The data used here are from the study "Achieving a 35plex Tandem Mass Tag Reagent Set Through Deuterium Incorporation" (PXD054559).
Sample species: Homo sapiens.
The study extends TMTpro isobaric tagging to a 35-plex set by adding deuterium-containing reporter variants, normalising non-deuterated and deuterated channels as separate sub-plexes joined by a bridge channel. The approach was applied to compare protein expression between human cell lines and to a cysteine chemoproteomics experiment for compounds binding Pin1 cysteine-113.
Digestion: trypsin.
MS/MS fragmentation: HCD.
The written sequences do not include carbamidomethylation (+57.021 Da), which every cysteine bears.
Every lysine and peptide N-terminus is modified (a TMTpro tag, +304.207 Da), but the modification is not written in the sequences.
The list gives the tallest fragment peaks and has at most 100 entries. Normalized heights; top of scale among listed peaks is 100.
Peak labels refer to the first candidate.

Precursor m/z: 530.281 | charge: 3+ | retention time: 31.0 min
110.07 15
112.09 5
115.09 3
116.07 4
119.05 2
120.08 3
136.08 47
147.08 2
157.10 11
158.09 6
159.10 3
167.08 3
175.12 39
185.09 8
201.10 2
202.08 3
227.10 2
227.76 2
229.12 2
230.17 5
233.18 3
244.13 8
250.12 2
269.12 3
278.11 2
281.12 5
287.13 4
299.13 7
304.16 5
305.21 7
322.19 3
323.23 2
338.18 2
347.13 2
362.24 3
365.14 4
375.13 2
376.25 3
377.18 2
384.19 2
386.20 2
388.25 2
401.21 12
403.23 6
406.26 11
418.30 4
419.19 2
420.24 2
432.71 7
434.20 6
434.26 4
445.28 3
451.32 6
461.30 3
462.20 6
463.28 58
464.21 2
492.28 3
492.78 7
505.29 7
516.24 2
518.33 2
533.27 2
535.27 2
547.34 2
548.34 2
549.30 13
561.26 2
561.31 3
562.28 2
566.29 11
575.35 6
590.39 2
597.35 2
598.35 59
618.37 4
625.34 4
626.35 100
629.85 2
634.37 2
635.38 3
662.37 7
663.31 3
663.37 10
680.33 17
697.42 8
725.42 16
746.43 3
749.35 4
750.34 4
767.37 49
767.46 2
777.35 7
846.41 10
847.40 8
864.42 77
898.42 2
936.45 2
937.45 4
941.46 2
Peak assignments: immonium R-NH3 = 112.09 | immonium Y = 136.08 | int PS-CO = 157.10 | y1-NH3 = 158.09 | int PS-H2O = 167.08 | y1 = 175.12 | int PS = 185.09 | int SN = 202.08 | int VE = 229.12 | int NY-CO = 250.12 | int NY = 278.11 | int PSN-H2O = 281.12 | y2-NH3 = 287.13 | int PSN = 299.13 | y2 = 304.16 | cleaved tag = 305.21 | int SNY-H2O = 347.13 | int SNY = 365.14 | int NYV = 377.18 | y6^2 = 384.19 | y3-NH3 = 386.20 | y3 = 403.23 | b1 = 406.26 | y7^2 = 432.71 | b2-H2O = 445.28 | int PSNY = 462.20 | b2 = 463.28 | int SNYV = 464.21 | int PSNYV = 561.26 | y4 = 566.29 | a3 = 598.35 | b3 = 626.35 | y5-NH3 = 663.31 | y5 = 680.33 | a4 = 697.42 | b4 = 725.42 | y6-H2O = 749.35 | y6-NH3 = 750.34 | y6 = 767.37 | y7-H2O = 846.41 | y7-NH3 = 847.40 | y7 = 864.42
Match: TGYVPSNYVER
Estimated confidence: 0.99
Share of listed intensity explained: 74%
Bond coverage: 10 of 10
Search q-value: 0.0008
From protein: Cytoplasmic protein NCK2 (NCK2, O43639)
Location: 48-58
Protein's organism: Homo sapiens
Order not shown by the fragments: none